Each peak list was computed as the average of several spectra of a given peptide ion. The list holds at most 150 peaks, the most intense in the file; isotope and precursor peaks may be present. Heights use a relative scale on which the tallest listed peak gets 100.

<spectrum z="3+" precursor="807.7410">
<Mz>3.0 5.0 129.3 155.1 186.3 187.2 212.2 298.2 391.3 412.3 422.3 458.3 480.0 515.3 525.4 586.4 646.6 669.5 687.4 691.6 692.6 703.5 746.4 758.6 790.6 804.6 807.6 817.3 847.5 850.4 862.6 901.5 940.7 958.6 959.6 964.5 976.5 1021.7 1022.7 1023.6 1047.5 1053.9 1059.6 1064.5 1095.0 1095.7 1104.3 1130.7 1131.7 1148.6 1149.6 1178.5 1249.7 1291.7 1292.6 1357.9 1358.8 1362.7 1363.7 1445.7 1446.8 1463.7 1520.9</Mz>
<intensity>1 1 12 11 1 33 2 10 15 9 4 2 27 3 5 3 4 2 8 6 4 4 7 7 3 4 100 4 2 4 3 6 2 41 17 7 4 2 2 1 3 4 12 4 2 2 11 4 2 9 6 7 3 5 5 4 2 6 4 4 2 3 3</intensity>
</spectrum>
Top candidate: DVTADDFHYGGLATPGTALKPFK (0.99)
Molecular formula: C111H165N27O34
Calculated monoisotopic mass: 2420.2012 Da
Matched intensity: 51%
Order taken from the database: D1-V2, A4-H8, P15-G16, A18-K20, P21-K23
Fragment annotation: 187.2 (a2) | 298.2 (b3-18) | 391.3 (y3) | 480.0 (y9^2) | 646.6 (b12^2) | 703.5 (y6) | 746.4 (b7-18) | 804.6 (y7) | 901.5 (b8) | 940.7 (y9-18) | 958.6 (y9) | 959.6 (y9+i) | 1053.9 (y20^2) | 1059.6 (y10) | 1064.5 (b9) | 1104.3 (y21^2) | 1130.7 (y11) | 1131.7 (y11+i) | 1178.5 (b11) | 1291.7 (b12) | 1357.9 (y14) | 1358.8 (y14+i) | 1362.7 (b13) | 1363.7 (b13+i) | 1445.7 (b14-18) | 1446.8 (b14-18+i) | 1463.7 (b14) | 1520.9 (y15)

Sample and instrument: Organism(s): Zea mays. Precursor fragmentation: HCD. Expect fragment mass errors of up to 0.5 m/z.